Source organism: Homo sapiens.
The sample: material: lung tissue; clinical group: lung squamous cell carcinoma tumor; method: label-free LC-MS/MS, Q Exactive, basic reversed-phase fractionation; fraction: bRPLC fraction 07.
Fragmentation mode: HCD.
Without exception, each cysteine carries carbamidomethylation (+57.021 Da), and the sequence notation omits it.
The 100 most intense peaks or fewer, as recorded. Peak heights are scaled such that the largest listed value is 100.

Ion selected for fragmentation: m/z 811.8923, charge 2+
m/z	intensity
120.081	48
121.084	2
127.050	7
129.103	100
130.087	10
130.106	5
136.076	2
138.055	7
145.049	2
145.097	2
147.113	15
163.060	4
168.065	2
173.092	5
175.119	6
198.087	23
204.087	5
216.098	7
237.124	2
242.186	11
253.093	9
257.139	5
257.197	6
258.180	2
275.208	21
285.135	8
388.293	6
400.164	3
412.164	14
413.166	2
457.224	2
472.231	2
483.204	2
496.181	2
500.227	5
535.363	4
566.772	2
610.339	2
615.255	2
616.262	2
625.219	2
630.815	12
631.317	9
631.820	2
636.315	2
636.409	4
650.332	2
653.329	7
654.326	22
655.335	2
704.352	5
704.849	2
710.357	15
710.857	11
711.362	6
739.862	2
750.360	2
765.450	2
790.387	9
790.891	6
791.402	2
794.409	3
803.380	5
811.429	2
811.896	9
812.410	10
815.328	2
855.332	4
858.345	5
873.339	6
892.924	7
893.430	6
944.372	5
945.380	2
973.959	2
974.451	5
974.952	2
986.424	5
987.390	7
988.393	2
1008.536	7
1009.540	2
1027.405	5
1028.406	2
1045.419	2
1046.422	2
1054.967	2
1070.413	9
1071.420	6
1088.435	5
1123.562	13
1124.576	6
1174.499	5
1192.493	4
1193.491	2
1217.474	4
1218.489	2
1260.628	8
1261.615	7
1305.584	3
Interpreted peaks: 147.113 (y1 +K), 275.208 (y2 +K), 388.293 (y3 +L), 535.363 (y4 +F), 636.409 (y5 +T), 765.450 (y6 +E), 1008.536 (y8 +NE), 1123.562 (y9 +D), 1260.628 (y10 +H), 630.815 (y10^2), 704.352 (y11^2 +F), 739.862 (y12^2 +A), 216.098 (b2 +(+43.01)-TA), 500.227 (b4 +FH), 615.255 (b5 +D), 858.345 (b7 +NE), 987.390 (b8 +E), 1088.435 (b9 +T), 129.103 (y1-H2O), 130.087 (y1-NH3), 257.197 (y2-H2O), 258.180 (y2-NH3), 198.087 (b2-H2O), 1070.413 (b9-H2O), 1217.474 (b10-H2O), 472.231 (a4), 803.380 (precursor-NH3^2), 811.896 (precursor^2), 400.164 (int(FHD)), 496.181 (int(HDNE)), 120.081 (Imm-F), 121.084 (Imm-F+i), 130.106 (y1-H2O+i), 616.262 (b5+i), 631.317 (y10^2+i), 631.820 (y10^2+2i), 704.849 (y11^2+i), 988.393 (b8+i), 1009.540 (y8+i), 1071.420 (b9-H2O+i)
ID: (+43.01)-TAFHDNEETFLKK [99%]
Modified residues: carbamylation on the N-terminus; Molecular formula: C72H107N19O24; Calculated monoisotopic mass: 1621.7736 Da; Backbone bonds with an ion: 11 of 12; Source protein: Albumin (ALB, P02768); Protein's organism: Homo sapiens